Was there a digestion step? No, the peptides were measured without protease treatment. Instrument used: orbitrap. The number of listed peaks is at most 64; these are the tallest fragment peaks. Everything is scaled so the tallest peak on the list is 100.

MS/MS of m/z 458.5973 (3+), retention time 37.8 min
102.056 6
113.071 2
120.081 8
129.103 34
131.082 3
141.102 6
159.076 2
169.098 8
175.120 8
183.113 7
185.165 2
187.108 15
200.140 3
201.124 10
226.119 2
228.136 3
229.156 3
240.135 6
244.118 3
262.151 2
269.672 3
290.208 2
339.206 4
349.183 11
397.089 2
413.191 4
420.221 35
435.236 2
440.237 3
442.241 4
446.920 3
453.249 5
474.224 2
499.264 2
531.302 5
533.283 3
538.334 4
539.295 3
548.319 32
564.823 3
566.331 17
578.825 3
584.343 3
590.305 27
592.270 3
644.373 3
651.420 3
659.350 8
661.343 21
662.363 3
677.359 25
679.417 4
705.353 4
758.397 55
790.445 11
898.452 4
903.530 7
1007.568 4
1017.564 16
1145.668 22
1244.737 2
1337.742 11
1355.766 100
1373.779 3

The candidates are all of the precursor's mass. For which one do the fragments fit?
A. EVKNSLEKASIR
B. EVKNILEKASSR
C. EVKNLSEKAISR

The peptide is EVKNILEKASSR (B). The matched b and y ions number 5 for A, 12 for B and 8 for C.

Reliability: firm
Ion assignments:
102.056	a1
175.120	y1
201.124	a2
262.151	y2
339.206	b3-H2O
349.183	y3
420.221	y4
453.249	b4-H2O
548.319	y5
564.823	y10-NH3^2+
566.331	b5-H2O
584.343	b5
659.350	y6-H2O
677.359	y6
679.417	b6-H2O
790.445	y7
903.530	y8
1017.564	y9
1145.668	y10
1244.737	y11
1373.779	parent
Probable co-eluting peptide: GTPAGGGFPR (2+), giving b2 159.076, y5 533.283, y6 590.305, y7 661.343, y8 758.397